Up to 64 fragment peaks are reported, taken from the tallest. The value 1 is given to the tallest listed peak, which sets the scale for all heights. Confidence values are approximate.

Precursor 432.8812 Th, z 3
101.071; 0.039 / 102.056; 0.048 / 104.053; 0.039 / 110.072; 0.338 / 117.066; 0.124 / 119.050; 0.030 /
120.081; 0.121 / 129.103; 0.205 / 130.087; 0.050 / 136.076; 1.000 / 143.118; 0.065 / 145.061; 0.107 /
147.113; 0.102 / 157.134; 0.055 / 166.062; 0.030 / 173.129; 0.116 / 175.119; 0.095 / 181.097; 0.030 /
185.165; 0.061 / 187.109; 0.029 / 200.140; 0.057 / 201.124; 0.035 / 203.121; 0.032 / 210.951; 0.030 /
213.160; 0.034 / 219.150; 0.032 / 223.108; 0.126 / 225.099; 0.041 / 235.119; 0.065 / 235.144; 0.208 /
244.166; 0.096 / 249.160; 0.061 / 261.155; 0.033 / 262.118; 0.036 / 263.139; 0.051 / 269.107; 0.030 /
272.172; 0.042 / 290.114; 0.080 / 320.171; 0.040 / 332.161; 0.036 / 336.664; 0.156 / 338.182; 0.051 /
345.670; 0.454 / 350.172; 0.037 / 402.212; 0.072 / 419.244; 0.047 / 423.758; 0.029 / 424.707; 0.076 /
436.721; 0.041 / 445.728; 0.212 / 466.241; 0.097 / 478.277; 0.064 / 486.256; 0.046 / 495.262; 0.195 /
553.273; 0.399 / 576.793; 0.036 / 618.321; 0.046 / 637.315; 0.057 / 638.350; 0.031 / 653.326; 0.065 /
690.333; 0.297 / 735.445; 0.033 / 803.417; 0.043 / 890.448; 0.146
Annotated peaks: imm(H) = 110.07, a2 = 117.07, imm(F) = 120.08, imm(Y) = 136.08, b2 = 145.06, internal SI-CO = 173.13, y1 = 175.12, internal VS = 187.11, internal SI = 201.12, internal HS = 225.10, internal YV-CO = 235.14, internal YV = 263.14, b3-H2O = 290.11, internal SIH-H2O = 320.17, internal SYV-H2O = 332.16, y6-H2O^2+ = 336.66, internal SIH = 338.18, y6^2+ = 345.67, internal SYV = 350.17, y7^2+ = 402.21, y8-H2O^2+ = 436.72, y8^2+ = 445.73, y4 = 466.24, y9-H2O^2+ = 486.26, y9^2+ = 495.26, y5 = 553.27, y10^2+ = 576.79, y6 = 690.33, y7 = 803.42, y8 = 890.45
ID: GSYVSIHSSGFR, 0.99
Mods: none
Calculated mass: 1295.6258 Da
Intensity explained: 71%
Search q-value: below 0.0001
Observed mass: 1295.622 Da
Order not shown by the fragments: G1-S2, S9-F11

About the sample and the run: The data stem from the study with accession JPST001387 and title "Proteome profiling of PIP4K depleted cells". The sample originates from Homo sapiens. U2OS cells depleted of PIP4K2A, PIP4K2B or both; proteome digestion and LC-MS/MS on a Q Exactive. Digested with trypsin. The peptides were measured on Q Exactive.